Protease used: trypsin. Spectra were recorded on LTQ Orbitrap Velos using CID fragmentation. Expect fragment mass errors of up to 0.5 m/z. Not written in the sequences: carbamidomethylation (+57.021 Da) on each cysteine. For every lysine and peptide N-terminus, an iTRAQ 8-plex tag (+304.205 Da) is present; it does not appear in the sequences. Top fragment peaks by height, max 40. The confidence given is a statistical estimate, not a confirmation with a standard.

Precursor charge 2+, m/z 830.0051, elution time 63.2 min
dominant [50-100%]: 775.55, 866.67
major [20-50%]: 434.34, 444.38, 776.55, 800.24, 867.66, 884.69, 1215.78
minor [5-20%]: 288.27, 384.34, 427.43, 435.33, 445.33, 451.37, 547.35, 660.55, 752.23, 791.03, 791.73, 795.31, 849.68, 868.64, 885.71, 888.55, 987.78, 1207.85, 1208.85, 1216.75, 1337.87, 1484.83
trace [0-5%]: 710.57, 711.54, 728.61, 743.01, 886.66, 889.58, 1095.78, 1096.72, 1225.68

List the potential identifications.
EIIDLVLDRIR (prob. 99%)

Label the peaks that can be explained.
y2 = 288.27 | y3 = 444.38 | y7 = 884.69 | y10 = 1225.68 | b1 = 434.34 | b2 = 547.35 | b3 = 660.55 | b4 = 775.55 | b5 = 888.55 | b6 = 987.78 | b8 = 1215.78 | b10 = 1484.83 | b10^2 = 743.01 | y3-NH3 = 427.43 | y7-H2O = 866.67 | y9-NH3 = 1095.78 | y10-H2O = 1207.85 | y10-NH3 = 1208.85 | b1 13C = 435.33 | y3 13C = 445.33 | b4 13C = 776.55 | y7-H2O 13C = 867.66 | y7 13C = 885.71 | b5 13C = 889.58 | y9-NH3 13C = 1096.72 | b8 13C = 1216.75